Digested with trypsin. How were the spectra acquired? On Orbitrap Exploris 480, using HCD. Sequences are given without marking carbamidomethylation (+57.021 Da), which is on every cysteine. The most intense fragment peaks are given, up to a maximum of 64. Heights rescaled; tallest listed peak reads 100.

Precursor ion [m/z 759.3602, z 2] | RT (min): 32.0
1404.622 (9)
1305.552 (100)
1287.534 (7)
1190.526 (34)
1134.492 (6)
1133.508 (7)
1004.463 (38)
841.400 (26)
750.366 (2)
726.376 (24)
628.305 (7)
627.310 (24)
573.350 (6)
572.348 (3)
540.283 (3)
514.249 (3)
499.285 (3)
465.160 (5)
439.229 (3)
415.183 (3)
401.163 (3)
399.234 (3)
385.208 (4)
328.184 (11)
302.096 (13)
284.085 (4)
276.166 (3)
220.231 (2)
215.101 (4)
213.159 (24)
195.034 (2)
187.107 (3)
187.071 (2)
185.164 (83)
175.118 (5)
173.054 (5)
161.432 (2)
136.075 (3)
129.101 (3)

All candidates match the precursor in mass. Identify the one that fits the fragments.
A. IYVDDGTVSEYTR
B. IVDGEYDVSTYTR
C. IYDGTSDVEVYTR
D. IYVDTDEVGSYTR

B - IVDGEYDVSTYTR. The b and y ion matches total 4 for A, 15 for B, 4 for C and 4 for D.

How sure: almost certain
Assigned peaks: 136.08 immonium Y, 173.05 int(DG), 175.12 y1, 185.16 a2, 187.07 int(GE), 187.11 int(VS), 213.16 b2, 215.10 int(VD), 276.17 y2, 284.09 int(DGE-H2O), 302.10 int(DGE), 328.18 b3, 385.21 b4, 401.16 int(VDGE), 439.23 y3, 465.16 int(DGEY), 514.25 b5, 627.31 y5, 726.38 y6, 841.40 y7, 1004.46 y8, 1133.51 y9, 1190.53 y10, 1287.53 y11-H2O, 1305.55 y11, 1404.62 y12